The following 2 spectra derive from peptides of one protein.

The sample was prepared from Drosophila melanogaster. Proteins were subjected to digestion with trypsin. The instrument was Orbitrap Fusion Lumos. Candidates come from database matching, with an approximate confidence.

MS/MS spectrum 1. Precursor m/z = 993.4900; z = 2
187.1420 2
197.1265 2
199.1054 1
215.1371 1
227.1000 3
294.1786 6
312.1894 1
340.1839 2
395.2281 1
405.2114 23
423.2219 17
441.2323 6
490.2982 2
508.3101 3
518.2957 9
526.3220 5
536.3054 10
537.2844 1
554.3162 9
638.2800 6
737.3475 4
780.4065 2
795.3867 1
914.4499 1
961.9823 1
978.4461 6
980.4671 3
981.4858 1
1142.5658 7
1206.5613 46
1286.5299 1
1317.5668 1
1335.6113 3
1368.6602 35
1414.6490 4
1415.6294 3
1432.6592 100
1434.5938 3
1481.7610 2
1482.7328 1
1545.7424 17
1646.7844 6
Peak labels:
638.2800  y_5
737.3475  y_6
980.4671  y_9
1206.5613  y_11
1335.6113  y_12
1432.6592  y_13
1545.7424  y_14
1646.7844  y_15
227.1000  b_2
340.1839  b_3
441.2323  b_4
554.3162  b_5
780.4065  b_7
1142.5658  y_11-64
1368.6602  y_13-64
1414.6490  y_13-18
1415.6294  y_13-17
423.2219  b_4-18
536.3054  b_5-18
199.1054  a_2
312.1894  a_3
526.3220  a_5
187.1420  internal-LT-28
197.1265  internal-LT-18
215.1371  internal-LT
Leading candidate: EPLTLPEPEGSVVTM[Oxidation]NEK [very strong, 99%]

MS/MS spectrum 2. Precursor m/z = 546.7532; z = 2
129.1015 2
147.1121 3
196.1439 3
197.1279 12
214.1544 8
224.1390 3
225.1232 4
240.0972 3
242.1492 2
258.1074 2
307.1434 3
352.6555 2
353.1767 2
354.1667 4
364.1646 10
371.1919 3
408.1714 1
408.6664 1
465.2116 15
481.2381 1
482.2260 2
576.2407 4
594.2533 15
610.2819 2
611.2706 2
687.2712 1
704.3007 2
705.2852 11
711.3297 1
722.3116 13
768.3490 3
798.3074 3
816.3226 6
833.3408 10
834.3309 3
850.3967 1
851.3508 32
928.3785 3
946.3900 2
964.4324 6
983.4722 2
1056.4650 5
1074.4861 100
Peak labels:
147.1121  y_1
307.1434  y_2
364.1646  y_3
465.2116  y_4
594.2533  y_5
722.3116  y_6
851.3508  y_7
964.4324  y_8
242.1492  b_2
371.1919  b_3
946.3900  b_8
129.1015  y_1-18
576.2407  y_5-18
704.3007  y_6-18
705.2852  y_6-17
352.6555  y_6-18^2
833.3408  y_7-18
834.3309  y_7-17
224.1390  b_2-18
225.1232  b_2-17
353.1767  b_3-18
354.1667  b_3-17
481.2381  b_4-18
482.2260  b_4-17
610.2819  b_5-18
611.2706  b_5-17
711.3297  b_6-18
768.3490  b_7-18
928.3785  b_8-18
214.1544  a_2
240.0972  internal-EQ-18
258.1074  internal-EQ
Leading candidate: QLEQETGC[Carbamidomethyl]K [very strong, 99%]

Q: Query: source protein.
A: Protein held out wings (how, O01367).

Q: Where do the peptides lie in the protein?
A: EPLTLPEPEGSVVTMNEK (123-140), QLEQETGCK (167-175).

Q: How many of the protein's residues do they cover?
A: Coverage 7% (27/405 residues).